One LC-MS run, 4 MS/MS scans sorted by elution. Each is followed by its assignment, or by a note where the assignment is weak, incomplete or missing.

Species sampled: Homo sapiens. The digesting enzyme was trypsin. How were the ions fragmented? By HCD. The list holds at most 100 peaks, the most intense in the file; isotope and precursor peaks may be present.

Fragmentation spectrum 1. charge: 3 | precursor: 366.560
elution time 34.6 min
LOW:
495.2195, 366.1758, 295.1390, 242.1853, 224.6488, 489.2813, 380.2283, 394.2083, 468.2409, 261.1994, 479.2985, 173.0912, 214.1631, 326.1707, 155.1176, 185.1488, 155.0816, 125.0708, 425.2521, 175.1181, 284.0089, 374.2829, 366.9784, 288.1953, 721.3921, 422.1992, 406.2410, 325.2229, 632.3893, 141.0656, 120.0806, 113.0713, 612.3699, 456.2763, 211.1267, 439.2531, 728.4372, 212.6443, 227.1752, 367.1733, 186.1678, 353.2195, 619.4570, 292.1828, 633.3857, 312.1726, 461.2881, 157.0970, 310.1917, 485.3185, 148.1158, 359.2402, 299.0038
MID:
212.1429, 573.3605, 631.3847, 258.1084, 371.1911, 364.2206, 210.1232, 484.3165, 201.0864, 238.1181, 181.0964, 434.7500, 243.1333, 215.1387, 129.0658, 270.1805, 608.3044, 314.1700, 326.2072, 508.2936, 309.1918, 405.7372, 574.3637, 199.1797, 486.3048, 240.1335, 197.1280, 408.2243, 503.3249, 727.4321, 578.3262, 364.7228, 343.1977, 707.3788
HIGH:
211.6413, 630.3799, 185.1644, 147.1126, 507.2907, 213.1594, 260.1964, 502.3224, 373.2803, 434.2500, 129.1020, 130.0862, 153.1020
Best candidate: LVGTPGAELLK
Match probability: 90%
Alternatives: none
Molecular formula: C50H88N12O15 | Explained intensity: 67% | From protein: Mitogen-activated protein kinase 14 (MAPK14, Q16539) | Residues: 238-248
Ion assignments: int(GA) at 129.0658, y_1-H2O at 129.1020, y_1-NH3 at 130.0862, y_1 at 147.1126, y_1 isotope at 148.1158, int(PG) at 155.0816, int(VG) at 157.0970, int(AE-CO) at 173.0912, a_2 at 185.1644, a_2 isotope at 186.1678, int(LL-CO) at 199.1797, int(AE) at 201.0864, b_2 at 213.1594, b_2 isotope at 214.1631, int(EL-CO) at 215.1387, int(LL) at 227.1752, a_3 at 242.1853, int(EL) at 243.1333, int(GAE) at 258.1084, y_2 at 260.1964, y_2 isotope at 261.1994, b_3 at 270.1805, int(AEL) at 314.1700, b_4-H2O at 353.2195, y_7++ at 364.2206, y_7++ isotope at 364.7228, int(GAEL) at 371.1911, y_3 at 373.2803, y_3 isotope at 374.2829, y_8-H2O++ at 405.7372, y_8-H2O++ isotope at 406.2410, y_9-H2O++ at 434.2500, y_9-H2O++ isotope at 434.7500, int(PGAEL) at 468.2409, y_4-H2O at 484.3165, y_4-H2O isotope at 485.3185, y_4 at 502.3224, y_4 isotope at 503.3249, b_6-H2O at 507.2907, b_6-H2O isotope at 508.2936, y_5 at 573.3605, y_5 isotope at 574.3637, b_7-H2O at 578.3262, y_6-H2O at 612.3699, y_6 at 630.3799, y_6 isotope at 631.3847, y_6 2nd isotope at 632.3893, y_7 at 727.4321, y_7 isotope at 728.4372

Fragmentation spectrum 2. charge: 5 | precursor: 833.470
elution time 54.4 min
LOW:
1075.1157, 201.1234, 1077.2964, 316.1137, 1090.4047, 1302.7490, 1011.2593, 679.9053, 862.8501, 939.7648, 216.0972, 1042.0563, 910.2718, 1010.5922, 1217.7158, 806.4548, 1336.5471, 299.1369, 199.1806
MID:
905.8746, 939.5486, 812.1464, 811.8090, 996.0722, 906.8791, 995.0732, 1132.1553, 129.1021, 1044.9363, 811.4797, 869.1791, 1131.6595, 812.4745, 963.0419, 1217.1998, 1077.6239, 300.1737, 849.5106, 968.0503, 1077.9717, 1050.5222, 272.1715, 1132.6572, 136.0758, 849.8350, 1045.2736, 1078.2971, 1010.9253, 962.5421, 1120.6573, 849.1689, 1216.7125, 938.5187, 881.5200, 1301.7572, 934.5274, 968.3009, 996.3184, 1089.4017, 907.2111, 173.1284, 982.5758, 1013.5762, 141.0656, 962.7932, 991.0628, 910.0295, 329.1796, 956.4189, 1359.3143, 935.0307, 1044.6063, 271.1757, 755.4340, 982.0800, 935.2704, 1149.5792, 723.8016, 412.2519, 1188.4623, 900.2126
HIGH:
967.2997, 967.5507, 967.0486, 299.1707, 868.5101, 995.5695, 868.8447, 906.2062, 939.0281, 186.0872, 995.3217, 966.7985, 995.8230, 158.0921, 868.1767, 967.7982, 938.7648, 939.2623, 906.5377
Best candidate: NAIIDDYKVTSQ(deam)VLGLGINGKVLQIFNKRTQEKFALK
Match probability: 45%
Alternatives: NAIIDDYKVTSQVLGLGINGKVLQIFNKRTQEKFALK at M+1, 45%
A deamidated peptide is hard to tell from a heavier isotope of the unmodified one.
From protein: MAP kinase-activated protein kinase 2 (MAPKAPK2, P49137) | Residues: 57-93
Ion assignments for the leading candidate: y_1-H2O at 129.1021, Imm-Y at 136.0758, a_2 at 158.0921, b_2 at 186.0872, a_3 at 271.1757, b_3 at 299.1707, b_3 isotope at 300.1737, b_4 at 412.2519, y_12++ at 755.4340, y_21+++ at 811.4797, y_21+++ isotope at 811.8090, y_21+++ 2nd isotope at 812.1464, y_21+++ 3rd isotope at 812.4745, y_22+++ at 849.1689, y_22+++ isotope at 849.5106, y_23+++ at 868.1767, y_23+++ isotope at 868.5101, y_23+++ 2nd isotope at 868.8447, y_23+++ 3rd isotope at 869.1791, y_24+++ at 905.8746, y_24+++ isotope at 906.2062, y_24+++ 2nd isotope at 906.5377, y_24+++ 3rd isotope at 906.8791, b_26+++ at 934.5274, y_16++ at 982.0800, y_16++ isotope at 982.5758, y_27+++ at 1010.9253, y_27+++ isotope at 1011.2593, y_28+++ at 1044.6063, y_28+++ isotope at 1044.9363, y_28+++ 2nd isotope at 1045.2736, y_29+++ at 1077.6239, y_9 at 1120.6573, y_19++ at 1131.6595, y_19++ isotope at 1132.1553, y_19++ 2nd isotope at 1132.6572, y_21++ at 1216.7125, y_23++ at 1301.7572

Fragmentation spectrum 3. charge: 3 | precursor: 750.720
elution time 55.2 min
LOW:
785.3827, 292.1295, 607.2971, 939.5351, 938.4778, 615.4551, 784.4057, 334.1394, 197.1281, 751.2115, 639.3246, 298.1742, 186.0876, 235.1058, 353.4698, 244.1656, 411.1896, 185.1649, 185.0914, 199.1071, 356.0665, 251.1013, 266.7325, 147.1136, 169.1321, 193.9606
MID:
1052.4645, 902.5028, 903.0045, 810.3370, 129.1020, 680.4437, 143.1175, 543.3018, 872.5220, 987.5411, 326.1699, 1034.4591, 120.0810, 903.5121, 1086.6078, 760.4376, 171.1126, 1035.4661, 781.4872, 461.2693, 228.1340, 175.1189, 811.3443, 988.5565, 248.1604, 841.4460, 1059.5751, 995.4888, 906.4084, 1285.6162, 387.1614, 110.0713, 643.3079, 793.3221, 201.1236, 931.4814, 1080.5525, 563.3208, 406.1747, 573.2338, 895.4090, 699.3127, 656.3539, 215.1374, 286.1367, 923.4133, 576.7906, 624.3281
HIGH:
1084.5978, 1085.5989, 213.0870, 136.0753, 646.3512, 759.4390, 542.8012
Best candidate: QQFEGYGLEIPDILNASNLK at M+1
Match probability: 90%
Alternatives: none
Molecular formula: C101H157N25O33 | Explained intensity: 67% | From protein: Translation machinery-associated protein 16 (TMA16, Q96EY4) | Residues: 122-141
Ion assignments: Imm-F at 120.0810, y_1-H2O at 129.1020, Imm-Y at 136.0753, int(GL-CO) at 143.1175, y_1 at 147.1136, int(GL) at 171.1126, int(PD-CO) at 185.0914, int(NA) at 186.0876, int(PD) at 213.0870, int(LN) at 228.1340, int(IPD) at 326.1699, int(FEG) at 334.1394, b_3-NH3 at 387.1614, y_4 at 461.2693, y_10++ at 542.8012, y_10++ isotope at 543.3018, b_5-NH3 at 573.2338, int(PDILNA) at 624.3281, y_6 at 646.3512, y_7 at 759.4390, y_7 isotope at 760.4376, b_7-NH3 at 793.3221, b_7 at 810.3370, b_7 isotope at 811.3443, y_8 at 872.5220, b_8-NH3 at 906.4084, b_8 at 923.4133, y_9 at 987.5411, b_9-H2O at 1034.4591, b_9-H2O isotope at 1035.4661, b_9 at 1052.4645, y_10 at 1084.5978, y_10 isotope at 1085.5989, y_10 2nd isotope at 1086.6078

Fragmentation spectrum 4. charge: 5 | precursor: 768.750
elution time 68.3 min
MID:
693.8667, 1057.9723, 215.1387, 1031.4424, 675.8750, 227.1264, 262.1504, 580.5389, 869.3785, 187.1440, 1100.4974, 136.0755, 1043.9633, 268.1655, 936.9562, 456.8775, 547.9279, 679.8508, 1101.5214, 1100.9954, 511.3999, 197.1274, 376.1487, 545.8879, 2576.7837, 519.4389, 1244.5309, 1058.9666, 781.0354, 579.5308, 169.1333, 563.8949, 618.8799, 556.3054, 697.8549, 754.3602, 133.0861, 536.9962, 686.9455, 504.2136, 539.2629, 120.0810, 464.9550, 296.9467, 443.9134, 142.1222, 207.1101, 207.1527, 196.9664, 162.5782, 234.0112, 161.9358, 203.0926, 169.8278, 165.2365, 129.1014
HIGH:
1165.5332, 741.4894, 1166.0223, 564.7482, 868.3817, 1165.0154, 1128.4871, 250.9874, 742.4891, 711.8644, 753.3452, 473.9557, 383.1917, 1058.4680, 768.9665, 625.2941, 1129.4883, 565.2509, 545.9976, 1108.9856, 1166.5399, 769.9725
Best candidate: ITAAQALAHAYFAQYHDPDDEPVADPYDQSFESR at M+1
Match probability: 90%
Alternatives: none
Molecular formula: C171H240N44O58 | Explained intensity: 37% | From protein: Mitogen-activated protein kinase 14 (MAPK14, Q16539) | Residues: 297-330
Ion assignments: Imm-F at 120.0810, Imm-Y at 136.0755, a_2 at 187.1440, b_2-H2O at 197.1274, b_2 at 215.1387, y_2 at 262.1504, b_3-H2O at 268.1655, int(DPY) at 376.1487, int(PVAD) at 383.1917, b_6 at 556.3054, y_9++ at 564.7482, y_9++ isotope at 565.2509, y_5 at 625.2941, y_6 at 753.3452, y_7 at 868.3817, y_7 isotope at 869.3785, b_17++ at 936.9562, y_8 at 1031.4424, b_20++ at 1100.4974, b_20++ isotope at 1100.9954, y_9 at 1128.4871, y_9 isotope at 1129.4883, b_21++ at 1165.0154